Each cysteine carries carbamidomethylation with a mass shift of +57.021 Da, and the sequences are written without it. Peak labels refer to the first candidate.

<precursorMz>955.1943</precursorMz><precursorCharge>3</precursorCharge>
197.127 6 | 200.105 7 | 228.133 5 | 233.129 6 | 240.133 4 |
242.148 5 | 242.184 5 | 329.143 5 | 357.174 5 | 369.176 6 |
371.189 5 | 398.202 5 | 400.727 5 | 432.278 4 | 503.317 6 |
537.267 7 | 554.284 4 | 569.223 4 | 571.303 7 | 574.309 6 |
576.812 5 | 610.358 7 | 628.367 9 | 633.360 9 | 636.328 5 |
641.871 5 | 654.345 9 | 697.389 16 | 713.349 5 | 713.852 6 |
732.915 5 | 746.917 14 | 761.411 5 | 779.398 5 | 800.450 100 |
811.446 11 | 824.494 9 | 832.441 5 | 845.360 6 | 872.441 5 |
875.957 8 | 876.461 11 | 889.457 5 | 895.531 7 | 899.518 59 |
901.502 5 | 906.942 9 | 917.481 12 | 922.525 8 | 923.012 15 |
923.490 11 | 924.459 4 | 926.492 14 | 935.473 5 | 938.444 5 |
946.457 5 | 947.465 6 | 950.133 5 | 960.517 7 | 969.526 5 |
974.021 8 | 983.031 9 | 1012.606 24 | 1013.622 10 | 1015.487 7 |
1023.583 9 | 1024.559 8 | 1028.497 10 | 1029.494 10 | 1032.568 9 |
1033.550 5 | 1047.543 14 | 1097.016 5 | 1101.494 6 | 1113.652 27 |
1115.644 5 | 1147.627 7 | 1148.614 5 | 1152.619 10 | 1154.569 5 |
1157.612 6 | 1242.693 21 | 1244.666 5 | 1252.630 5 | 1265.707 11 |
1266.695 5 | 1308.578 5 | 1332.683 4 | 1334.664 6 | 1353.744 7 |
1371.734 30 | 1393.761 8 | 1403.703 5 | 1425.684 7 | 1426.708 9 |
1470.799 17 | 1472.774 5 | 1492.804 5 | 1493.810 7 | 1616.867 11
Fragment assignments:
197.127 int PV
228.133 int QV
242.148 int LQ
242.184 b2
357.174 int QVE
369.176 int PAEA
371.189 int QEL
400.727 y8++
432.278 y4
503.317 y5
576.812 b10++
610.358 b5-H2O
628.367 b5
633.360 b11++
697.389 b12++
746.917 b13++
800.450 y8
811.446 b14++
824.494 b7
875.957 b15++
876.461 b15++ 13C
895.531 b8
899.518 y9
917.481 b16-H2O++
926.492 b16++
974.021 b17-H2O++
983.031 b17++
1012.606 y10
1023.583 b9
1032.568 b18++
1113.652 y11
1152.619 b10
1242.693 y12
1265.707 b11
1353.744 y13-H2O
1371.734 y13
1393.761 b12
1470.799 y14
Candidates:
1) LKEKEPVAQELQVEETIVPAEASVVK | 0.99
Modifications: none | Calculated mass: 2862.5590 Da | Error: +0.7 ppm | Explained intensity: 57% | Backbone bonds with an ion: 16 of 25 | Order not fixed by the main ion series: L1-K2, E3-E5, P6-V7, P19-E21, S23-K26
Probably co-isolated: QAEQELADAHEQLNELSAQNASISAAK/3 at m/z 956.13, with b2 200.105, b3 329.143, y8 761.411, y11 1047.543, y14 1403.703

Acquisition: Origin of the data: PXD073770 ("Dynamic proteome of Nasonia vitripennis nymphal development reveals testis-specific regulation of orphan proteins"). The material is from Nasonia vitripennis. Proteins were proteolysed with trypsin. Spectra were acquired on Q Exactive HF.